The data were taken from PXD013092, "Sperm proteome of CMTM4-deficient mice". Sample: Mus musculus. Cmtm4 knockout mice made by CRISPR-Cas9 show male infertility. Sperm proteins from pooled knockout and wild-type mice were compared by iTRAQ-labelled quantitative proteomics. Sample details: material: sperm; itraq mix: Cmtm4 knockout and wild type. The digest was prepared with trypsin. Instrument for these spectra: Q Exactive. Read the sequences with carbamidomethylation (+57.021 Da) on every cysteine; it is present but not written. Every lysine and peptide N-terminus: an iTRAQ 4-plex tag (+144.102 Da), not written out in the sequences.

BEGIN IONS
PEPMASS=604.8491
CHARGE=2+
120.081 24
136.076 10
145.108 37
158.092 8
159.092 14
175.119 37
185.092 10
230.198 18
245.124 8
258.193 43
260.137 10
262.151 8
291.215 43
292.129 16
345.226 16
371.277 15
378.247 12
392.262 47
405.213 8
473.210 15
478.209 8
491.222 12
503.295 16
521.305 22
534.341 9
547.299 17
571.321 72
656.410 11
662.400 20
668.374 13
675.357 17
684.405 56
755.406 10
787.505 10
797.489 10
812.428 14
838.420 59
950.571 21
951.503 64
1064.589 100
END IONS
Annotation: [(136.08, "immonium Y"), (145.11, "tag ion"), (158.09, "y1-NH3+"), (159.09, "immonium W"), (175.12, "y1+"), (230.20, "a1+"), (245.12, "y2-NH3+"), (258.19, "b1+"), (262.15, "y2+"), (371.28, "b2+"), (405.21, "int IYQ"), (478.21, "int YQW"), (534.34, "b3+"), (547.30, "y4+"), (662.40, "b4+"), (675.36, "y5+"), (838.42, "y6+"), (951.50, "y7+")]
Interpretation: LIYQWVSR
Probability correct: 0.99
Theoretical neutral mass: 1207.6835 Da; Precursor mass error: +0.1 ppm; Share of listed intensity explained: 42%; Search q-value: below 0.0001; Source protein: Vacuolar protein-sorting-associated protein 25 (Vps25, Q9CQ80); Location: 110-117; Observed mass: 1207.684 Da; Stretches of unproven order: W5-V6